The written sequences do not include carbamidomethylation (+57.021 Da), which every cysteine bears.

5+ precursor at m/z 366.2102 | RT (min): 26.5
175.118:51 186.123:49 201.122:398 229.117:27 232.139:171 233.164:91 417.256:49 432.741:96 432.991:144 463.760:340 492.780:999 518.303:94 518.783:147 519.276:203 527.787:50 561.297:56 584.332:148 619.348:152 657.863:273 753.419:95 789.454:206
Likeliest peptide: VGKDLFIQHGLTTNRK
Estimated probability: 99%
PTMs: none
Formula: C81H135N25O23
Calculated monoisotopic mass: 1826.0163 Da
Mass error: -0.9 ppm
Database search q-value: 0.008
Order not shown by the fragments: V1-L5, G10-L11, N14-K16
Labelled peaks: 417.256: y3, 518.303: y4, 619.348: y5, 789.454: y7, 463.760: y8^2, 527.787: y9^2, 584.332: y10^2, 657.863: y11^2, 518.783: y9-18^2, 519.276: y9-17^2, 186.123: internal GK, 201.122: internal DL-28, 229.117: internal DL

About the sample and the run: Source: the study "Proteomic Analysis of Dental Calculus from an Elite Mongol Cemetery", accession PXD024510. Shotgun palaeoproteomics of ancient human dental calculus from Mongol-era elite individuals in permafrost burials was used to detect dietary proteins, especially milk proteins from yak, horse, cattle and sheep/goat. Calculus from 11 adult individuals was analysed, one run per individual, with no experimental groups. Sample details: organism: Homo sapiens; material: dental calculus (archaeological); extract: SP3 protein extraction, trypsin digest. The protease here was trypsin.